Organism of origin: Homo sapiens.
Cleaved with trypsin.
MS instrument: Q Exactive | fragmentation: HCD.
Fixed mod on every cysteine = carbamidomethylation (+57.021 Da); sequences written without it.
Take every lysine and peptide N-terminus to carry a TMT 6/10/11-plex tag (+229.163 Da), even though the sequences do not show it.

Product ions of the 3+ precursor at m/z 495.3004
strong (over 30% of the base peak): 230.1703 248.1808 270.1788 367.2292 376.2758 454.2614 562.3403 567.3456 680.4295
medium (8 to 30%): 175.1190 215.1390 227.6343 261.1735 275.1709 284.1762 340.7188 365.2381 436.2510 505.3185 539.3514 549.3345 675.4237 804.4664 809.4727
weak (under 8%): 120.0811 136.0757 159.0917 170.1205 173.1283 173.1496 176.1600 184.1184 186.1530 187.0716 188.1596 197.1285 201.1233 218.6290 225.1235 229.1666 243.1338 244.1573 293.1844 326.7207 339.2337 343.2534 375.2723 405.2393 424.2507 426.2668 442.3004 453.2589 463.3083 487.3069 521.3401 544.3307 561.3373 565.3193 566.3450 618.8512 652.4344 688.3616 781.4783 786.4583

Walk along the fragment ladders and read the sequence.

Taking the precursor at m/z 495.3004 with its charge of 3+, we get a neutral mass of 1482.879 Da.

y series, reading in from the C-terminus, initial value water plus a proton (19.018):
y1 376.2758: +357.2580 = K(+229.16)
y2 505.3185: +129.0427 = E
y3 562.3403: +57.0218 = G
y4 675.4237: +113.0834 = L/I
y5 804.4664: +129.0427 = E
The whole peptide (MH+) lies 679.42 above the last y ion, matching a gap that this step does not resolve

b series from the N-terminal end, starting value H+ (1.007):
b1 367.2292: +366.2219 = H with the terminal +229.16
b2 454.2614: +87.0322 = S
b3 567.3456: +113.0842 = L/I
b4 680.4295: +113.0839 = L/I
b5 809.4727: +129.0432 = E

The peptide matched here is HSLLELGEK; its mass is calculated as 1482.881 Da. Caveat: nothing in these steps tells L from I.

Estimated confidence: high
Ion assignments:
173.1283: int. SL-CO
184.1184: b_1++
187.0716: int. GE
201.1233: int. SL
215.1390: int. LE-CO
218.6290: b_2-H2O++
225.1235: int. LE-H2O
227.6343: b_2++
230.1703: intact tag
243.1338: int. LE
244.1573: y_2-H2O++
275.1709: b_3-H2O++
284.1762: b_3++
339.2337: a_1
340.7188: b_4++
367.2292: b_1
376.2758: y_1
405.2393: b_5++
426.2668: a_2
436.2510: b_2-H2O
454.2614: b_2
487.3069: y_2-H2O
505.3185: y_2
539.3514: a_3
544.3307: y_3-H2O
549.3345: b_3-H2O
562.3403: y_3
567.3456: b_3
652.4344: a_4
675.4237: y_4
680.4295: b_4
781.4783: a_5
786.4583: y_5-H2O
804.4664: y_5
809.4727: b_5